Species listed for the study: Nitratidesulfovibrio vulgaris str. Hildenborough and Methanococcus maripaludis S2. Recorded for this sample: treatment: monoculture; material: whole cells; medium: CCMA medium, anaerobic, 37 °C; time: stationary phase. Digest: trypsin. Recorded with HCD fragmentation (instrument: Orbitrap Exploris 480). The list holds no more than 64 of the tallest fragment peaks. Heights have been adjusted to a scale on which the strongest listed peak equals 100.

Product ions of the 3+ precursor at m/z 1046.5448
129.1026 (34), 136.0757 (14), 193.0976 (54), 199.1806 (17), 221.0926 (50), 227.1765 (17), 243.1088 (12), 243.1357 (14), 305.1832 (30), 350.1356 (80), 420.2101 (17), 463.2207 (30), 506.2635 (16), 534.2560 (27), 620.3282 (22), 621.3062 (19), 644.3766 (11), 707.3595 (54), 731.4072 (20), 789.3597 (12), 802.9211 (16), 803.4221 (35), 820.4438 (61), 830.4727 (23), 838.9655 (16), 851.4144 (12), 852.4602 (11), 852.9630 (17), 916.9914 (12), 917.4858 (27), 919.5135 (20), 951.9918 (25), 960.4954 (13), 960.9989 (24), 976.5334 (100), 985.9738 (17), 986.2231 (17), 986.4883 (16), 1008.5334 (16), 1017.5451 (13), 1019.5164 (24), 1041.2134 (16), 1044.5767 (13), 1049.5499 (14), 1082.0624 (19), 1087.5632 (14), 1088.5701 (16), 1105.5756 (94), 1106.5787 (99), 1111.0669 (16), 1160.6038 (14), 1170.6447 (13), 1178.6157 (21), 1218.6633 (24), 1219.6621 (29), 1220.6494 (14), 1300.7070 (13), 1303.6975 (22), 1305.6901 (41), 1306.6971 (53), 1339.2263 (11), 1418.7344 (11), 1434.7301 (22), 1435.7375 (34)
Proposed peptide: GYELASWKLKELADVESIEGVISSLDGTK (confident, 99%)
Molecular formula: C140H225N33O48; Mass error: -1.7 ppm; Bonds covered: 16 of 28; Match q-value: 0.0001; Order not fixed by the main ion series: G1-Y2, S6-E11, L12-D14, E16-S17, S24-L25, G27-K29
Peak annotations:
129.1026 34 y1-H2O
136.0757 14 imm. Y
193.0976 54 a2
199.1806 17 unassigned
221.0926 50 b2
227.1765 17 unassigned
243.1088 12 unassigned
243.1357 14 internal EL
305.1832 30 y3
350.1356 80 b3
420.2101 17 y4
463.2207 30 b4
506.2635 16 a5
534.2560 27 b5
620.3282 22 y6
621.3062 19 unassigned
644.3766 11 unassigned
707.3595 54 y7
731.4072 20 unassigned
789.3597 12 b7-H2O
802.9211 16 b14²⁺
803.4221 35 y8-NH3
820.4438 61 y8
830.4727 23 unassigned
838.9655 16 unassigned
851.4144 12 unassigned
852.4602 11 b15²⁺
852.9630 17 b15²⁺ isotope
916.9914 12 unassigned
917.4858 27 unassigned
919.5135 20 y9
951.9918 25 unassigned
960.4954 13 b17²⁺
960.9989 24 b17²⁺ isotope
976.5334 100 y10
985.9738 17 unassigned
986.2231 17 unassigned
986.4883 16 unassigned
1008.5334 16 unassigned
1017.5451 13 unassigned
1019.5164 24 unassigned
1041.2134 16 unassigned
1044.5767 13 unassigned
1049.5499 14 unassigned
1082.0624 19 unassigned
1087.5632 14 y11-H2O
1088.5701 16 y11-H2O isotope
1105.5756 94 y11
1106.5787 99 y11 isotope
1111.0669 16 unassigned
1160.6038 14 unassigned
1170.6447 13 unassigned
1178.6157 21 unassigned
1218.6633 24 y12
1219.6621 29 y12 isotope
1220.6494 14 unassigned
1300.7070 13 unassigned
1303.6975 22 unassigned
1305.6901 41 b11
1306.6971 53 b11 isotope
1339.2263 11 unassigned
1418.7344 11 unassigned
1434.7301 22 y14
1435.7375 34 y14 isotope